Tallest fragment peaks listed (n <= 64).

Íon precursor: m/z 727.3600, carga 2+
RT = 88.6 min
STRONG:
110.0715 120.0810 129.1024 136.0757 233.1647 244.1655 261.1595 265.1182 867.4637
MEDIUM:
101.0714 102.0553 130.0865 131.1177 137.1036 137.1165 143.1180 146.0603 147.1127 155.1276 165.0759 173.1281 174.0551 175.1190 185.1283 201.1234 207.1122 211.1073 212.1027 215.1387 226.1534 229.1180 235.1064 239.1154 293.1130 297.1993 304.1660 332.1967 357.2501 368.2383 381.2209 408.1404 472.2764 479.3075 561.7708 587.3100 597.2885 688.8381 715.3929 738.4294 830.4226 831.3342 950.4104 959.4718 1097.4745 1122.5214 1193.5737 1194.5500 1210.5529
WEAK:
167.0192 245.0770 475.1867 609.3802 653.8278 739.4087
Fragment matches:
147.1127,y(1)+ +K
244.1655,y(2)+ +P
357.2501,y(3)+ +I
472.2764,y(4)+ +D
587.3100,y(5)+ +N(+0.98)
715.3929,y(6)+ +K
830.4226,y(7)+ +D
959.4718,y(8)+ +E
1122.5214,y(9)+ +Y
561.7708,y(9)++
1193.5737,y(10)+ +A
597.2885,y(10)++
653.8278,y(11)++ +L
261.1595,b(2)+ +FL
332.1967,b(3)+ +A
1097.4745,b(9)+
1210.5529,b(10)+ +I
129.1024,y(1)-H2O+
130.0865,y(1)-NH3+
226.1534,y(2)-H2O+
233.1647,a(2)+
185.1283,int. LA
201.1234,int. DI-CO
207.1122,int. AY-CO
229.1180,int. DI
235.1064,int. AY
245.0770,int. ED
265.1182,int. YE-CO
293.1130,int. YE
408.1404,int. YED
102.0553,Imm-E
120.0810,Imm-F
136.0757,Imm-Y
First choice: FLAYEDKN(+0.98)DIPK (prob. 0.99)
Modifications: deamidation on N8 | Chemical formula: C67H100N14O22 | Precursor mass error: -5.6 ppm | Explained intensity: 68% | Backbone bonds with an ion: 11 of 11 | Protein: Lactoylglutathione lyase (GLO1, Q04760) | Protein's organism: Homo sapiens

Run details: Sampled organism(s): Homo sapiens. Recorded for this sample: material: prostate tissue, FFPE radical prostatectomy; method: Super-SILAC spike-in standard, Q Exactive; extract: whole cell protein extract, FASP digest, SAX fractionation. Fragmentation technique: HCD.